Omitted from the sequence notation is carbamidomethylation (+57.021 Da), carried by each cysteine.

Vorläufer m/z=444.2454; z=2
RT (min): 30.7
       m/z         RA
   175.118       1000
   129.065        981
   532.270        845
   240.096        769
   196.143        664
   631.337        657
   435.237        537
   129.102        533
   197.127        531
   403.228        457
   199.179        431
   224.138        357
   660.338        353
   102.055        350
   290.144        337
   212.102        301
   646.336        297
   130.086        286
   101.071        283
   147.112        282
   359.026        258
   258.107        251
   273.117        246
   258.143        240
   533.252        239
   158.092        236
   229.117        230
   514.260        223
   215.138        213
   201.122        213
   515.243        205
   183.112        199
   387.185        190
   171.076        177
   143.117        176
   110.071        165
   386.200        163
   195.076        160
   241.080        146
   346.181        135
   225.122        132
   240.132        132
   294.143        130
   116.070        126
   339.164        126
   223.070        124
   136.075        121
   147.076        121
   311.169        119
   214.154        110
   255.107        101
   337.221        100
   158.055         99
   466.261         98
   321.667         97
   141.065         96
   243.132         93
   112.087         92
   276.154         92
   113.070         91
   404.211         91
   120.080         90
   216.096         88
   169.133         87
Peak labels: 435.237 [precursor-H2O(2+)], 129.102 [y1-H2O], 224.138 [b2-H2O], 102.055 [Imm-E], 646.336 [y5], 130.086 [y1-NH3], 101.071 [a1], 147.112 [y1], 258.143 [y2-H2O], 533.252 [y4], 515.243 [y4-H2O], 387.185 [y3-NH3], 386.200 [y3-H2O], 225.122 [b2-NH3], 214.154 [a2], 337.221 [b3-H2O], 466.261 [b4-H2O], 276.154 [y2], 404.211 [y3]
Interpretation: QLLEQEK, very high
Formula: C38H66N10O14; Calculated monoisotopic mass: 886.4760 Da; Share of listed intensity explained: 27%; Cleavages seen: 5 of 6; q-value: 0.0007; Protein match: Bm2363, isoform d; Bm2363, isoform e (Bma-ajm-1, A0A4E9EYC4); Observed mass: 886.476 Da; Residues whose order the peaks leave open: Q1-L2

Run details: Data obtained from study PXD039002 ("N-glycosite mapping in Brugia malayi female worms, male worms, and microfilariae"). The specimen is from Brugia malayi. Experimental condition: material: microfilariae; time: microfilariae; treatment: PNGase F deglycosylation in 18O water; extract: total tryptic peptides (no enrichment). Proteolysis: trypsin. Acquired on Q Exactive with HCD.